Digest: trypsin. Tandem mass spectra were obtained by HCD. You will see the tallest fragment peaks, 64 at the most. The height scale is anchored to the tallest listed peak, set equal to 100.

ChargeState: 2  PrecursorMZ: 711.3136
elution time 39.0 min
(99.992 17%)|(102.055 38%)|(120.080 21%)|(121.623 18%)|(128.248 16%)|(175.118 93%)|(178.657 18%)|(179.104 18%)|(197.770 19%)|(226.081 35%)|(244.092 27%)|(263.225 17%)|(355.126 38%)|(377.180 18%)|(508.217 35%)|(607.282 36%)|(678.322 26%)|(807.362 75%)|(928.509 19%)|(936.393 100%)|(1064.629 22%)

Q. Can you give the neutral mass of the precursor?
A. 1420.613 Da, from (m/z − 1.00728) × 2.

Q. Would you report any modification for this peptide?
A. No modification to report.

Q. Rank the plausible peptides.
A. ENELEEAVMSDR
ID confidence: very strong, 99%

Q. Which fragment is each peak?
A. y8 (936.393), y1 (175.118), y7 (807.362), b3-H2O (355.126), a1 (102.055), y5 (607.282), y4 (508.217), b2-H2O (226.081), b2 (244.092), y6 (678.322), y3 (377.180)